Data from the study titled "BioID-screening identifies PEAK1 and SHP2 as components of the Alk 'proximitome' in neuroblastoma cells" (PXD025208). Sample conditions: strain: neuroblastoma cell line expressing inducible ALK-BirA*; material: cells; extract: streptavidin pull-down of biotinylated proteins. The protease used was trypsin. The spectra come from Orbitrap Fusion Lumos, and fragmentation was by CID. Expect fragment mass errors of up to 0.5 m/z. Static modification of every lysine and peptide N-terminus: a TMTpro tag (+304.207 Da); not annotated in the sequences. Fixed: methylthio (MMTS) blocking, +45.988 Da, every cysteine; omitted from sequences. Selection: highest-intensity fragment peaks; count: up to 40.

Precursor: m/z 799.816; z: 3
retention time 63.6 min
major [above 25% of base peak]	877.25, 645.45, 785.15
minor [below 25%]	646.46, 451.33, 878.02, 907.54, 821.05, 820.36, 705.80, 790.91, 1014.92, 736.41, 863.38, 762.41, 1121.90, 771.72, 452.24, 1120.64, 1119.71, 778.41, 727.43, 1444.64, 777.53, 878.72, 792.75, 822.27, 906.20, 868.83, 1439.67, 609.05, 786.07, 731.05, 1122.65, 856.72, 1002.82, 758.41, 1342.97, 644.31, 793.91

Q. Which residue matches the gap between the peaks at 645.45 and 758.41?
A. The spacing comes out at 112.96. That corresponds to leucine or isoleucine (L/I), residue mass 113.08.

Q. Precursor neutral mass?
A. The value is 2396.426 Da, the product of (m/z − 1.00728) and 3.

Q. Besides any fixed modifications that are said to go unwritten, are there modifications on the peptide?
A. Modifications to report: none.

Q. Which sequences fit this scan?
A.
1. FVLKNENDAIPPK: 0.99

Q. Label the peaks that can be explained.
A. y1 +K = 451.33, y3 +PP = 645.45, y4 +I = 758.41, b7++ = 727.43, b8++ +D = 785.15, b9++ +A = 820.36, b10++ +I = 877.25

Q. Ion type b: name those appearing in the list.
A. b7, b8, b9 and b10.

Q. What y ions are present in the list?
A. y1, y3 and y4.